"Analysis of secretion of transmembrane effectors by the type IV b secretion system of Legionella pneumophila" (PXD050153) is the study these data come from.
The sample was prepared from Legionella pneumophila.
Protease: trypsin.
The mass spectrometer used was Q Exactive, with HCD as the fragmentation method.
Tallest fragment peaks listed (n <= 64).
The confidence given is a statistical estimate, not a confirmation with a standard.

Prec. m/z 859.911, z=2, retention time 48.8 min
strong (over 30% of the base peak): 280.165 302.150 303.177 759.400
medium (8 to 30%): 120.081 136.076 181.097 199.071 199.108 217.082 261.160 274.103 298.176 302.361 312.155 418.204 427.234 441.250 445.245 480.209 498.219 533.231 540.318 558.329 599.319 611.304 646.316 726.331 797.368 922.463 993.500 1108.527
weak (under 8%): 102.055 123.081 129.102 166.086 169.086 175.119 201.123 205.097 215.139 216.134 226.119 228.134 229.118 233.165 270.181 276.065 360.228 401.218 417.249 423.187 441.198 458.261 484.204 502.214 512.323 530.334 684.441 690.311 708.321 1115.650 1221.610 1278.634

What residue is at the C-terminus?
Arginine, R.

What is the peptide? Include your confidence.
[Gln->pyro-Glu]-QLSEGLDAYLLDDQR (90%)

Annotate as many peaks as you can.
303.177 [y2]; 759.400 [y6]; 274.103 [internal SEG]; 1108.527 [y9]; 922.463 [y7]; 646.316 [y5]; 533.231 [y4]; 498.219 [b5]; 993.500 [y8]; 480.209 [b5-H2O]; 797.368 [b8]; 418.204 [y3]; 312.155 [b3]; 611.304 [b6]; 136.076 [immonium Y]; 726.331 [b7]; 423.187 [b4-H2O]; 175.119 [y1]; 1278.634 [y11]; 441.198 [b4]; 708.321 [b7-H2O]; 102.055 [immonium E]; 1221.610 [y10]

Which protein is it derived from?
Cell division protein ZipA (zipA, A0AAN5KRV8), residues 218 to 232; number of other genes with the same peptide: 3.

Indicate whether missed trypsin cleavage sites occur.
Missed sites: 0.

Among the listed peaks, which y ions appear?
y1, y2, y3, y4, y5, y6, y7, y8, y9, y10 and y11.